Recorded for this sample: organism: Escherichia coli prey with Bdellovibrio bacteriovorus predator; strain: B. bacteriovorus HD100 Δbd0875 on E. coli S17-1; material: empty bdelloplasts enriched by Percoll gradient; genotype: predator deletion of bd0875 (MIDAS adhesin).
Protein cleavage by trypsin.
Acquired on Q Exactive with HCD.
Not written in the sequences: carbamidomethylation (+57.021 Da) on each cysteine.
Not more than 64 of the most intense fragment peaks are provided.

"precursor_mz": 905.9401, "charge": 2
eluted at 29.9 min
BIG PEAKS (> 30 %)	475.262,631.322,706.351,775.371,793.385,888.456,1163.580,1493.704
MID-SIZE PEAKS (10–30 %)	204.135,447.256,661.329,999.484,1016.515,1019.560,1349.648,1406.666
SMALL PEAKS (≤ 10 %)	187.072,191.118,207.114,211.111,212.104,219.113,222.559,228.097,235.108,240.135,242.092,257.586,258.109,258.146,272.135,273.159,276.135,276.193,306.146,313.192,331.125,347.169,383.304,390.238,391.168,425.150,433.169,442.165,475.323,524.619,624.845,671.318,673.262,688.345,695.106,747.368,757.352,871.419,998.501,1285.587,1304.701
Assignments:
* 204.135 = y_2
* 475.262 = y_4
* 661.329 = y_6
* 775.371 = y_7
* 888.456 = y_8
* 1016.515 = y_9
* 1163.580 = y_10
* 1349.648 = y_12
* 1406.666 = y_13
* 1493.704 = y_14
* 998.501 = y_9-H2O
* 999.484 = y_9-NH3
* 187.072 = int GE
* 191.118 = int AF-CO
* 207.114 = int FS-CO
* 219.113 = int AF
* 235.108 = int FS
* 272.135 = int DR
* 276.135 = int FQ
* 306.146 = int AFS
* 331.125 = int SGGE
Possible sequences:
- VAFSGGEFQLNADRDGK (prob. 99%)
Chemical formula: C78H119N23O27; Theoretical neutral mass: 1809.8646 Da; Matched intensity: 49%; Cleavages seen: 10 of 16; Residues the ladder does not order: V1-F3, G6-E7, A12-D13, R14-D15, G16-K17